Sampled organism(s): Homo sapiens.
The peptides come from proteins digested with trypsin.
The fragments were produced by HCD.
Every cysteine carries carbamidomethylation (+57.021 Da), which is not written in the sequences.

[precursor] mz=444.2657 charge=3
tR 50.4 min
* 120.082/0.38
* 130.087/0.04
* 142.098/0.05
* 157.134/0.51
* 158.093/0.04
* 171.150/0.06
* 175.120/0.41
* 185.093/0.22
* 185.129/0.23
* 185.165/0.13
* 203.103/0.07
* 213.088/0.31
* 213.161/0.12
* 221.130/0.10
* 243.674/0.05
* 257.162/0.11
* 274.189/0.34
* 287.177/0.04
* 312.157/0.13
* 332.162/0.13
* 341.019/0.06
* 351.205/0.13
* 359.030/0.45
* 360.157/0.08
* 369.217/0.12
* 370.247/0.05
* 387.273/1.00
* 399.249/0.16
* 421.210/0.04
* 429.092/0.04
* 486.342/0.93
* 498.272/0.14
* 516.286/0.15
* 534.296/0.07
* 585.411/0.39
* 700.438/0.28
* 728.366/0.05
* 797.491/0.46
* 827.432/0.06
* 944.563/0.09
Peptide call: ALTTFPDVVLVR (confidence 99%)
Modified residues: none
Chemical formula: C62H103N15O17
Calculated monoisotopic mass: 1329.7656 Da
Intensity explained: 84%
Source protein: N-acetylaspartylglutamate synthase A (RIMKLA, Q8IXN7)
Position in protein: 62-73
Taxon: Homo sapiens
Order not shown by the fragments: A1-L2
Annotation:
* 120.082/0.38 immonium F
* 130.087/0.04 ?
* 142.098/0.05 ?
* 157.134/0.51 a2
* 158.093/0.04 y1-NH3
* 171.150/0.06 ?
* 175.120/0.41 y1
* 185.093/0.22 internal PD-CO
* 185.129/0.23 b2
* 185.165/0.13 internal VL-CO
* 203.103/0.07 internal TT
* 213.088/0.31 internal PD
* 213.161/0.12 internal VL
* 221.130/0.10 ?
* 243.674/0.05 y4^2+
* 257.162/0.11 y2-NH3
* 274.189/0.34 y2
* 287.177/0.04 ?
* 312.157/0.13 internal PDV
* 332.162/0.13 ?
* 341.019/0.06 ?
* 351.205/0.13 ?
* 359.030/0.45 ?
* 360.157/0.08 internal FPD
* 369.217/0.12 b4-H2O
* 370.247/0.05 y3-NH3
* 387.273/1.00 y3
* 399.249/0.16 y7^2+
* 421.210/0.04 ?
* 429.092/0.04 ?
* 486.342/0.93 y4
* 498.272/0.14 ?
* 516.286/0.15 b5-H2O
* 534.296/0.07 b5
* 585.411/0.39 y5
* 700.438/0.28 y6
* 728.366/0.05 b7-H2O
* 797.491/0.46 y7
* 827.432/0.06 b8-H2O
* 944.563/0.09 y8